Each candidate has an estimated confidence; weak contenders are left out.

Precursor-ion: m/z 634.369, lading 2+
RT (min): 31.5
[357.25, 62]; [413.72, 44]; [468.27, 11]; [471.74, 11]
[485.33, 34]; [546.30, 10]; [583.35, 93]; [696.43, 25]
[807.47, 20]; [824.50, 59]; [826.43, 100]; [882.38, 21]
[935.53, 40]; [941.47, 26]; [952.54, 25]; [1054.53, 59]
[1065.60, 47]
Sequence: TTLQQLPEPIK, probability 0.99
Modified residues: none
Elemental formula: C57H98N14O18
Monoisotopic mass: 1266.7184 Da
Intensity explained: 49%
Backbone bonds with an ion: 5 of 10
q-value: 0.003
Peptide ends: one end was not made by the enzyme
Labelled peaks: 357.25: y3 | 468.27: y8-NH3^2+ | 583.35: y5 | 696.43: y6 | 807.47: y7-NH3 | 824.50: y7 | 935.53: y8-NH3 | 952.54: y8

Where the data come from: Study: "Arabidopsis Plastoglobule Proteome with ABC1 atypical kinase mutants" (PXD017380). The biological material was derived from Arabidopsis thaliana. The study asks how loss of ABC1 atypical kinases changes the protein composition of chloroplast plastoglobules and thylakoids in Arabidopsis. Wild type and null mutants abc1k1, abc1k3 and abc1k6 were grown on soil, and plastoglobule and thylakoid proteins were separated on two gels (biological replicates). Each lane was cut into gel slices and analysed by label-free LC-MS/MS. Sample details: strain: Col-0; time: 2.5 weeks growth; medium: soil, 16 hour photoperiod. Cleavage enzyme: trypsin. For these measurements the instrument was Q Exactive.